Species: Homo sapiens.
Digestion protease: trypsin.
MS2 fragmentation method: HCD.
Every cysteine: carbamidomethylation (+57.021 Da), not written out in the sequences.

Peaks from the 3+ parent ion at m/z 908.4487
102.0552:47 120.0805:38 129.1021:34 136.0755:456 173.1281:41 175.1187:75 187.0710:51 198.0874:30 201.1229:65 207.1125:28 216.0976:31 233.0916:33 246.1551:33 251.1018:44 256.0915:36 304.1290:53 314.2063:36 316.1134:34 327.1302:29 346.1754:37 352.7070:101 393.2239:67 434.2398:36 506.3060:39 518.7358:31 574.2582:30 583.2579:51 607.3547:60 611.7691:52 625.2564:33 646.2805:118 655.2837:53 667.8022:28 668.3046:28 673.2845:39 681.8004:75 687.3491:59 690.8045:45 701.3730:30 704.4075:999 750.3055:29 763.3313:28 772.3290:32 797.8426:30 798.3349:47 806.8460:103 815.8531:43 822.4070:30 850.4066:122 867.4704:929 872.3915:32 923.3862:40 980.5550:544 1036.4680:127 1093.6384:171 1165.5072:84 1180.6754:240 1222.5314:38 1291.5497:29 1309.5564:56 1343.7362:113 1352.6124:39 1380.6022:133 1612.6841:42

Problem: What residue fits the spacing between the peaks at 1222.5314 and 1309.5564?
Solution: A gap of 87.0250 fits serine (S), residue mass 87.0320.

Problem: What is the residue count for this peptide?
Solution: Length: 24 residues.

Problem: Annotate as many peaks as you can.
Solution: 175.1187 is y1 | 246.1551 is y2 | 393.2239 is y3 | 506.3060 is y4 | 607.3547 is y5 | 704.4075 is y6 | 352.7070 is y6++ | 867.4704 is y7 | 434.2398 is y7++ | 980.5550 is y8 | 1093.6384 is y9 | 1180.6754 is y10 | 1343.7362 is y11 | 201.1229 is b2 | 850.4066 is b7 | 1036.4680 is b9 | 518.7358 is b9++ | 1165.5072 is b10 | 583.2579 is b10++ | 1222.5314 is b11 | 611.7691 is b11++ | 1309.5564 is b12 | 655.2837 is b12++ | 1380.6022 is b13 | 690.8045 is b13++ | 772.3290 is b14++ | 815.8531 is b15++ | 872.3915 is b16++ | 574.2582 is b10-H2O++ | 1291.5497 is b12-H2O | 646.2805 is b12-H2O++ | 681.8004 is b13-H2O++ | 763.3313 is b14-H2O++ | 1612.6841 is b15-H2O | 806.8460 is b15-H2O++ | 173.1281 is a2 | 822.4070 is a7 | 1352.6124 is a13 | 187.0710 is internal-GE | 198.0874 is internal-TN-H2O | 216.0976 is internal-TN | 233.0916 is internal-YS-H2O | 251.1018 is internal-YS | 314.2063 is internal-SLL | 316.1134 is internal-GEE | 102.0552 is imm E | 120.0805 is imm F | 136.0755 is imm Y

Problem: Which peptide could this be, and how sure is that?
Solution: ISDRTNYGEEGSAYSLLYPTIFAR
Match probability: 0.99

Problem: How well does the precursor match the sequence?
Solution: Expected m/z 908.4486; deviation +0.2 ppm.

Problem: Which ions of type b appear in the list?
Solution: b2, b7, b9, b10, b11, b12, b13, b14, b15 and b16.

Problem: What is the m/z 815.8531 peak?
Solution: The ion observed at m/z 815.8531 is b15++. It represents the first 15 residues (ISDRTNYGEEGSAYS), charge 2+.